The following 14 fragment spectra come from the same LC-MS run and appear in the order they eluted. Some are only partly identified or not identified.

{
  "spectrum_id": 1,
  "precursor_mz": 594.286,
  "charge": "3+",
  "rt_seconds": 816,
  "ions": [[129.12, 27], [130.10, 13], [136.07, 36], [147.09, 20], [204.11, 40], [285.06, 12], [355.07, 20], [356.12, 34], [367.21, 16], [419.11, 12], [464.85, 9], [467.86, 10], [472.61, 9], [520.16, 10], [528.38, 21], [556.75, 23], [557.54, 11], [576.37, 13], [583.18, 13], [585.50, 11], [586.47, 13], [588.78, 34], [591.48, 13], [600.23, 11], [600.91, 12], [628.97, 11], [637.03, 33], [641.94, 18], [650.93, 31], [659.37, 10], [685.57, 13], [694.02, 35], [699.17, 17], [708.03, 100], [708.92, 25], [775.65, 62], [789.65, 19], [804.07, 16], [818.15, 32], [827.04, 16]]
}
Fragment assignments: -
Ranking: no reliable match

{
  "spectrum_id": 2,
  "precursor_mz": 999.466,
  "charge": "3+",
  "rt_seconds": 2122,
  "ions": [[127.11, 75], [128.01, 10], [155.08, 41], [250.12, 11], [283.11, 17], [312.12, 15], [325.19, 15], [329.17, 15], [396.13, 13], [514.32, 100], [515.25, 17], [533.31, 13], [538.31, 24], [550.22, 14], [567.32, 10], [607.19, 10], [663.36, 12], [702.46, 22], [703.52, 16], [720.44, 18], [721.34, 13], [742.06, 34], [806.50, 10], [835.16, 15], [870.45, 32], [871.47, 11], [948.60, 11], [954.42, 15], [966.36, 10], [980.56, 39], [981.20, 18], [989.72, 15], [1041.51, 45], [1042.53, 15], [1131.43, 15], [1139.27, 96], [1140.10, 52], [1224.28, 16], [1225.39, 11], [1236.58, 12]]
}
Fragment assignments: y5 = 514.32 | y24++ = 1139.27 | a2 = 127.11 | y11 = 1041.51 | b2 = 155.08 | y31+++ = 980.56 | y15++ = 742.06 | y9 = 870.45 | y16+++ = 538.31 | b8-H2O or y22-H2O+++ = 702.46 | b8 = 720.44 | y5 isotope = 515.25 | y26++ = 1224.28 | y3-NH3 = 312.12 | y11 isotope = 1042.53 | y17++ = 835.16 | y3 = 329.17 | b4 = 325.19 | b6 = 550.22 | b6-NH3 = 533.31 | y9 isotope = 871.47 | b3-H2O = 250.12 | b7 = 607.19 | y16++ = 806.50
Ranking:
1. GPP[Oxidation]GPQGLPGQPGTAGEP[Oxidation]GRDGNPGSDGQPGR [0.35]

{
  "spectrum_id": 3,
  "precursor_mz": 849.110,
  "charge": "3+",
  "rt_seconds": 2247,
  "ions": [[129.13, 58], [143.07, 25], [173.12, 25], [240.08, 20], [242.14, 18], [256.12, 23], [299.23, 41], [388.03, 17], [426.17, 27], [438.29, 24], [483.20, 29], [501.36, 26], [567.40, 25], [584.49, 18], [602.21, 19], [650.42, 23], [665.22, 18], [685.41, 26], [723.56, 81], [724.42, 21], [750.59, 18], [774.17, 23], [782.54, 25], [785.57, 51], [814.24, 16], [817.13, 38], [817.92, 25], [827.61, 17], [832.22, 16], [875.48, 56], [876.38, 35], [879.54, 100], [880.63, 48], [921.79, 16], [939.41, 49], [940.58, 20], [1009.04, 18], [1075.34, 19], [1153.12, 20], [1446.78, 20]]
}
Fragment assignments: y8 = 879.54 | y13++ = 723.56 | y1-H2O = 129.13 | b9 = 785.57 | y8 isotope = 880.63 | b4 = 299.23 | y4 = 501.36 | y6 = 685.41 | b2 = 143.07 | y7 = 782.54 | y14++ = 774.17 | b3 = 242.14
Ranking:
1. AAVGVTGNDITTPPN[Deamidated]KEPPPSPEKK [0.80]

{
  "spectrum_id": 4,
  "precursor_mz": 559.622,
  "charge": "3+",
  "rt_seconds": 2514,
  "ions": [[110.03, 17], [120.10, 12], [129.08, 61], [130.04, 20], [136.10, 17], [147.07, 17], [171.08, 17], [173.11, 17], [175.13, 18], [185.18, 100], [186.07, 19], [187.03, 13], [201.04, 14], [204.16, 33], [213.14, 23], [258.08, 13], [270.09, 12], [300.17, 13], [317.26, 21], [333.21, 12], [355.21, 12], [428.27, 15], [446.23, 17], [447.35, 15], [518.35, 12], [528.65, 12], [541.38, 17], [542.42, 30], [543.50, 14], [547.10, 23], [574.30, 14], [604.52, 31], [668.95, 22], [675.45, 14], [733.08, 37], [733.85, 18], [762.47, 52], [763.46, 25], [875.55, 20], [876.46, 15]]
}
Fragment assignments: a2 = 185.18 | y1-H2O = 129.08 | y7 = 762.47 | y14++ = 733.08 | y2 = 204.16 | y11++ = 604.52 | y7 isotope = 763.46 | b2 = 213.14 | y10++ = 547.10 | y12++ = 668.95 | y3 = 317.26 | y8 = 875.55 | y4 = 446.23 | y1 = 147.07 | y4-H2O = 428.27 | y5 = 574.30 | y6 = 675.45 | y3-NH3 = 300.17 | y9++ = 518.35 | b3 = 270.09
Ranking:
1. VLGAEDGC[Carbamidomethyl]ISTKELGK [0.99]
Formula: C70H121N19O26S

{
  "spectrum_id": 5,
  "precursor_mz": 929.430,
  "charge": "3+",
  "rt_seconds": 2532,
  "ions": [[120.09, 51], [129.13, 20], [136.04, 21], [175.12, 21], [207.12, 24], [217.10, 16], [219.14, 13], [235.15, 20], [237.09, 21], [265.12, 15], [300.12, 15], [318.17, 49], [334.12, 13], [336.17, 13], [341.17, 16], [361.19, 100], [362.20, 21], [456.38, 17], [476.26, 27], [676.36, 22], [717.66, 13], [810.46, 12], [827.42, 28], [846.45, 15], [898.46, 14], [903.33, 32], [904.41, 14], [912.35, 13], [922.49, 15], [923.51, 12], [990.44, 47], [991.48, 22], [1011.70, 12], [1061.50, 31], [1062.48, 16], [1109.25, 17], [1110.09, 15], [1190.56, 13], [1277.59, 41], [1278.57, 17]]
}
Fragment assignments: y3 = 361.19 | imm(F) = 120.09 | b3-H2O = 318.17 | y10 = 990.44 | y13 = 1277.59 | y9 = 903.33 | y11 = 1061.50 | y4 = 476.26 | a2 = 207.12 | y6 = 676.36 | y10 isotope = 991.48 | y3 isotope = 362.20 | y1 = 175.12 | imm(Y) = 136.04 | b2 = 235.15 | y21++ = 1109.25 | y13 isotope = 1278.57 | b2-H2O = 217.10 | y11 isotope = 1062.48 | y8 = 846.45 | y9 isotope = 904.41 | b6++ = 334.12 | b3 = 336.17 | y12 = 1190.56
Ranking:
1. FSTYAPDKDENKLSEASGGLAEN[Deamidated]GER [0.98]
Formula: C117H180N32O47

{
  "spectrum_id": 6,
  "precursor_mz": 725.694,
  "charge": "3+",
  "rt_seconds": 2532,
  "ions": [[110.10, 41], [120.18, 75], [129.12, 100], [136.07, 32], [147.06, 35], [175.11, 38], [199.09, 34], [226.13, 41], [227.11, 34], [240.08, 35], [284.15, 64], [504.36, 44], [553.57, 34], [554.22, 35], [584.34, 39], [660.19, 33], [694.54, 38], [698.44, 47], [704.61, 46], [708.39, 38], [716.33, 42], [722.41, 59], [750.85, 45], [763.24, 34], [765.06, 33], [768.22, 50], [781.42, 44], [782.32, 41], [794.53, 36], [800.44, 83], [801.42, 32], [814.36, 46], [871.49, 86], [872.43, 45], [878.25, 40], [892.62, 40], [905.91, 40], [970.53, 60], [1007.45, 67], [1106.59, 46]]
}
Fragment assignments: y1-H2O = 129.12 | y8 = 871.49 | y7 = 800.44 | b10 = 1007.45 | y2 = 284.15 | y9 = 970.53 | b11 = 1106.59 | y8 isotope = 872.43 | b10++ = 504.36 | imm(H) = 110.10 | b3-H2O = 226.13 | y5 = 584.34 | b11++ = 554.22 | y1 = 147.06 | imm(Y) = 136.07 | y7 isotope = 801.42
Ranking:
1. AN[Deamidated]GQSKGYAEVVVASENSVHK [0.95]
Formula: C92H147N27O34

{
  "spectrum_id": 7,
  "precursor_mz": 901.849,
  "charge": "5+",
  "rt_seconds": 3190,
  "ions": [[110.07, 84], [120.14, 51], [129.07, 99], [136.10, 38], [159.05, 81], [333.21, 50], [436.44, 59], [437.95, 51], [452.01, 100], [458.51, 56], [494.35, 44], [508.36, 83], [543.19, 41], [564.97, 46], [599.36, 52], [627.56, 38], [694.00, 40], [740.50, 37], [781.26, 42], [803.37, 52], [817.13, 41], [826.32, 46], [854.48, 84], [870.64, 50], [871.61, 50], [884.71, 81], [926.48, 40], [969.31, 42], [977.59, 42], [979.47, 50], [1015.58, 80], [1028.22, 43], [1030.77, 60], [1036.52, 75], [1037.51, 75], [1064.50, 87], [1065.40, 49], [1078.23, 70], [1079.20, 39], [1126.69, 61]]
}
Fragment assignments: b8++ = 452.01 | y1-H2O = 129.07 | y28+++ = 1064.50 | imm(H) = 110.07 | b9++ = 508.36 | imm(W) = 159.05 | b9 = 1015.58 | y8 = 1036.52 | y27+++ = 1030.77 | b7 = 803.37 | imm(F) = 120.14 | y23+++ = 871.61 | y2 = 333.21 | b10++ = 564.97 | b28+++ = 1028.22 | imm(Y) = 136.10
Ranking:
1. FKHSSTDVLLSVTGEQYGRPISGQKEVHGMAQPSQNNYWK at M+1 [0.85]
Formula: C198H303N57O62S

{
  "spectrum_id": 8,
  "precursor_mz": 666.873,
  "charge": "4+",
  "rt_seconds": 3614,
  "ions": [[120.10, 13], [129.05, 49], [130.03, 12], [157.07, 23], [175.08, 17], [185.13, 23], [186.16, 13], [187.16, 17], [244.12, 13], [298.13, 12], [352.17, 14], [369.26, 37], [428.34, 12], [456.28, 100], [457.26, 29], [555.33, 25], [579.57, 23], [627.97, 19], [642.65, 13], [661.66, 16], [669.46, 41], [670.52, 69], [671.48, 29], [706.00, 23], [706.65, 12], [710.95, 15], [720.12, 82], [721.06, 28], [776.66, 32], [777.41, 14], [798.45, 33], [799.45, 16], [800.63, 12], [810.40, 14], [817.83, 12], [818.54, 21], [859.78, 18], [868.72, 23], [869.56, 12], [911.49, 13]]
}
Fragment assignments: y4 = 456.28 | b14++ = 720.12 | b13++ = 670.52 | y6 = 669.46 | y3 = 369.26 | y7 = 798.45 | b15++ = 776.66 | y4 isotope = 457.26 | y5 = 555.33 | b17-H2O++ = 868.72 | b2 = 185.13 | y1 = 175.08 | y7 isotope = 799.45 | b14-H2O++ = 710.95 | y3-NH3 = 352.17 | y8 = 911.49 | b4 = 428.34
Ranking:
1. ALKDTLTSRPAQGVITTLENVSPPR [0.99]
Formula: C115H198N34O38

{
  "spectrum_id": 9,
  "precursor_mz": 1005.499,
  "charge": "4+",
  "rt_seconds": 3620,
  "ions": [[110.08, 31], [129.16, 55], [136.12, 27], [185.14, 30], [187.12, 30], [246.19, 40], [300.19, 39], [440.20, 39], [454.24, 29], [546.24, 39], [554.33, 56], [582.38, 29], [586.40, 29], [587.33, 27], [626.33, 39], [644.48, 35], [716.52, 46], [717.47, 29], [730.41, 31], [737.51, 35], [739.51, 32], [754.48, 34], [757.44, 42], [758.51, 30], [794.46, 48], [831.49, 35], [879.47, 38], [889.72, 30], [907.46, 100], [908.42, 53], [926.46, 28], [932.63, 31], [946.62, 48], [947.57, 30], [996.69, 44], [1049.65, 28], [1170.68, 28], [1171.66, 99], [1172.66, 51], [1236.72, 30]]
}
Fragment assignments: b9 = 907.46 | y11 = 1171.66 | b11++ = 554.33 | a2 or y1-H2O = 129.16 | b9 isotope = 908.42 | y11 isotope = 1172.66 | b8 = 794.46 | y9 = 946.62 | y7 = 716.52 | y2 = 246.19 | y5 = 546.24 | b7 or y22+++ = 737.51 | y8 = 831.49 | imm(H) = 110.08 | b12 = 1236.72 | y9 isotope = 947.57 | b9++ = 454.24 | y11++ = 586.40
Ranking:
1. VGHQEGEGLVTEC[Carbamidomethyl]LPSNGTSVLPLSQGVPQN[Deamidated]DGLKGDVK at M+2 [0.70]
2. VGHQEGEGLVTEC[Carbamidomethyl]LPSN[Deamidated]GTSVLPLSQGVPQNDGLKGDVK at M+2 [0.10]
3. VGHQEGEGLVTEC[Carbamidomethyl]LPSNGTSVLPLSQGVPQ[Deamidated]NDGLKGDVK at M+2 [0.05]

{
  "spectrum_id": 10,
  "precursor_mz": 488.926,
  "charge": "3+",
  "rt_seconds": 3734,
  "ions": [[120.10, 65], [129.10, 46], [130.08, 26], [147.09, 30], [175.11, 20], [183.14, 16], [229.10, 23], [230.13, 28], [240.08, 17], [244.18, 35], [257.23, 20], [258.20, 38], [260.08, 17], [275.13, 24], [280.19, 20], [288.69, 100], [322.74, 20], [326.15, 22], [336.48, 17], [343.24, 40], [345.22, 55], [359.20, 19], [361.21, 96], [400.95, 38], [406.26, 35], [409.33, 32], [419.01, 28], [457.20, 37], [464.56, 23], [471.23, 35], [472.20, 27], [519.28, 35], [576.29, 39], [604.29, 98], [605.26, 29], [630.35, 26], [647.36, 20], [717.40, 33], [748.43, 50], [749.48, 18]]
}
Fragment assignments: b5 = 604.29 | imm(F) = 120.10 | y6 = 748.43 | y1-H2O = 129.10 | b4 = 457.20 | y4 = 519.28 | y3 = 406.26 | b6 = 717.40 | y1 = 147.09 | b5 isotope = 605.26 | y5-NH3 = 630.35 | y2 = 275.13 | b4++ = 229.10 | y5 = 647.36 | y2-H2O = 257.23 | b6++ = 359.20 | y6 isotope = 749.48 | y4++ = 260.08
Ranking:
1. N[Deamidated]GRQFLTQLMQK [0.95]
Formula: C63H105N19O19S

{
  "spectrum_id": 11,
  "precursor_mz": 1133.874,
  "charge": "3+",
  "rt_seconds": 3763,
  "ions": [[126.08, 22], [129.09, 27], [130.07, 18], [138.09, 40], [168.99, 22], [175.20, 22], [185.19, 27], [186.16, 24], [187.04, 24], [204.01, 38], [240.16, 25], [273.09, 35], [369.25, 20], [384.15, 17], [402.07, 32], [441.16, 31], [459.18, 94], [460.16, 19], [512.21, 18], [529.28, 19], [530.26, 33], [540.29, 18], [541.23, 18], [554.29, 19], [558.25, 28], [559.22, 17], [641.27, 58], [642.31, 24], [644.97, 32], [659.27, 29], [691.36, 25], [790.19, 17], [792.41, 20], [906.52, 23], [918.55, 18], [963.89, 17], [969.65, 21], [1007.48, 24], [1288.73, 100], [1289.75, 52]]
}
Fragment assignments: y11 = 1288.73 | y11 isotope = 1289.75 | y11++ = 644.97 | b6-NH3 = 659.27 | b5-NH3 = 558.25 | y5 = 691.36 | y8 = 1007.48 | y7 = 906.52 | y1 = 175.20 | y6 = 792.41 | y4 = 554.29 | y16++ = 918.55
Ranking:
1. C[Carbamidomethyl]EEGVTVTTPSMSGAGSYLALPALTNTHHELR [0.90]
Formula: C144H231N41O50S2

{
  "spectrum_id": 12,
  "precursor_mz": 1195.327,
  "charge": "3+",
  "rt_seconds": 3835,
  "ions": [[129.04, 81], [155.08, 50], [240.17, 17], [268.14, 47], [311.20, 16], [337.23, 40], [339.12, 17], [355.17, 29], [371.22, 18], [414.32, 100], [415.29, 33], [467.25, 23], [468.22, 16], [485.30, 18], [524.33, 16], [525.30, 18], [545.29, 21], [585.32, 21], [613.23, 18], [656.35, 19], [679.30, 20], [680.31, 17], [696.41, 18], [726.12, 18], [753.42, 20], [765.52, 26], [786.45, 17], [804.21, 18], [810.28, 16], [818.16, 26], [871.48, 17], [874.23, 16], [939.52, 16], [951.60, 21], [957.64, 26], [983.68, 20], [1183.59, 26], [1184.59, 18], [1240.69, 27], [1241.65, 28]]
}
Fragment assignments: y4 = 414.32 | y1-H2O = 129.04 | b3-NH3 = 268.14 | y6++ = 337.23 | y4 isotope = 415.29 | b4-NH3 = 355.17 | y12 = 1240.69 | y11 = 1183.59 | b19++ = 818.16 | y9 = 957.64 | b5-H2O = 467.25 | y5 = 545.29 | b13++ or a7 = 585.32 | b22++ = 951.60 | b11 = 983.68 | y6-NH3 or a8 = 656.35 | b5 = 485.30 | b6-NH3 = 525.30 | b9++ = 371.22 | y11 isotope = 1184.59 | y7 = 786.45 | b6-H2O = 524.33 | y9-H2O = 939.52
Ranking:
1. VKGSLGAAGELKGPAIGGALPGISIQGPEGNLQMPGIK at M+1 [0.85]
Formula: C158H268N44O48S

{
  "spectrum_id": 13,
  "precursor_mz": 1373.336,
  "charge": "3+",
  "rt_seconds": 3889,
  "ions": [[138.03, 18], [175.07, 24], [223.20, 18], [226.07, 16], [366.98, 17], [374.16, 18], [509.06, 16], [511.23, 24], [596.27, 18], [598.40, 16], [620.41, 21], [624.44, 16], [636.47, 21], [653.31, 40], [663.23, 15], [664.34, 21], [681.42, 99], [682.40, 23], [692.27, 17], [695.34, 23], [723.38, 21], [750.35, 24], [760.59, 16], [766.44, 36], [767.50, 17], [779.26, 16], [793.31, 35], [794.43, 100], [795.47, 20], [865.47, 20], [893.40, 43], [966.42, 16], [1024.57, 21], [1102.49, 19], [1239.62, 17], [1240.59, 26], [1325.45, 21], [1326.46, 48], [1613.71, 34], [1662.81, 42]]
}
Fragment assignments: b8 = 794.43 | b7 = 681.42 | b9 = 893.40 | y30++ = 1662.81 | a7 = 653.31 | a8 = 766.44 | y14++ = 793.31 | y1 = 175.07 | b7 isotope = 682.40 | y5 = 620.41 | y11++ = 636.47 | b10 = 1024.57 | b7-NH3 = 664.34 | y23+++ or a9 = 865.47 | b8 isotope = 795.47 | y22++ = 1239.62 | y17++ = 966.42 | b7-H2O = 663.23
Ranking:
1. VASGNDHLVMLTNDGDLYTLGC[Carbamidomethyl]GEQGQLGRVPELFANR at M+1 [0.80]

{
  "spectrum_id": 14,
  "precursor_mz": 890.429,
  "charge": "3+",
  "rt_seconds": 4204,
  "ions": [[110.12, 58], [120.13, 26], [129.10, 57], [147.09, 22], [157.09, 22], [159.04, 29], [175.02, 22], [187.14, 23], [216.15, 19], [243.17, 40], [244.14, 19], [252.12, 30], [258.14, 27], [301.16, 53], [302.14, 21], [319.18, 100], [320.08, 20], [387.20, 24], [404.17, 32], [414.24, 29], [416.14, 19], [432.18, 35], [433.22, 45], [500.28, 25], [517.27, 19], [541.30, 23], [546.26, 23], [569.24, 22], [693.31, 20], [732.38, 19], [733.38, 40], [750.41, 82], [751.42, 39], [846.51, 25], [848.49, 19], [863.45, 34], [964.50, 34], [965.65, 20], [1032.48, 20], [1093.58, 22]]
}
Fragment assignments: y2 or b4 = 319.18 | y6 = 750.41 | imm(H) = 110.12 | y2-H2O or b4-H2O = 301.16 | y3 = 433.22 | y6-NH3 = 733.38 | y6 isotope = 751.42 | b5 = 432.18 | y7 = 863.45 | y8 = 964.50 | imm(W) = 159.04 | b5-H2O = 414.24 | imm(F) = 120.13 | y7-NH3 = 846.51 | y4 = 546.26 | y9 = 1093.58 | b2-H2O = 157.09 | b2 = 175.02 | a2 = 147.09 | y8 isotope = 965.65 | y5 = 693.31 | y3-NH3 = 416.14 | b14++ or y6-H2O = 732.38
Ranking:
1. SSSGLLEWDSKSDALETLGFLNHY [0.90]
Formula: C119H177N29O41

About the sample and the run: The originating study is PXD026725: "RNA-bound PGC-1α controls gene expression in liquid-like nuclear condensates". Derived from Mus musculus. Enzyme: trypsin. The fragment scans are low resolution (about ±0.5 m/z).